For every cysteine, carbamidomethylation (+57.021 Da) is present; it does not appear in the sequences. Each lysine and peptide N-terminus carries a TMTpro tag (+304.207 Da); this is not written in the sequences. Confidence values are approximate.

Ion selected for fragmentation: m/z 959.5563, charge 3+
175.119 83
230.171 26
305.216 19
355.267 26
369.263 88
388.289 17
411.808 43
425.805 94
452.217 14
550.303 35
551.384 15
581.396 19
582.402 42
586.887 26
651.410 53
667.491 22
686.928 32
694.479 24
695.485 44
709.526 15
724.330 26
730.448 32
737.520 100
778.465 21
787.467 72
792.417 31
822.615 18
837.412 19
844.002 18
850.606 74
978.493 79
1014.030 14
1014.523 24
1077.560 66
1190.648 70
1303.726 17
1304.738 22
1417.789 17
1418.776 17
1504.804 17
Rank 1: KIPPGAEASNILVGELEFLDR
Estimated probability: 99%
Elemental formula: C118[13C]14H216N28[15N]4O38
Theoretical neutral mass: 2875.6304 Da
Precursor mass error: +5.8 ppm
Intensity explained: 72%
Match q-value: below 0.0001
From protein: Sodium-driven chloride bicarbonate exchanger (Slc4a10, Q5DTL9)
Matched peaks:
ion	m/z
y(1)	175.119
tag ion	305.216
b(1)^2+	369.263
b(2)^2+	425.805
internal PPGAE	452.217
y(4)	550.303
b(6)^2+	586.887
b(7)^2+	651.410
b(8)^2+	686.928
a(1)	709.526
b(9)^2+	730.448
b(1)	737.520
b(10)-H2O^2+	778.465
b(10)^2+	787.467
a(2)	822.615
b(11)^2+	844.002
b(2)	850.606
y(8)	978.493
y(19)^2+	1014.030
y(9)	1077.560
y(10)	1190.648
y(11)	1303.726
y(11) isotope	1304.738
y(13)	1504.804

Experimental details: The sample was obtained from Mus musculus. Recorded for this sample: material: medial prefrontal cortex. Enzyme used for proteolysis: trypsin. Acquisition instrument: Orbitrap Fusion Lumos.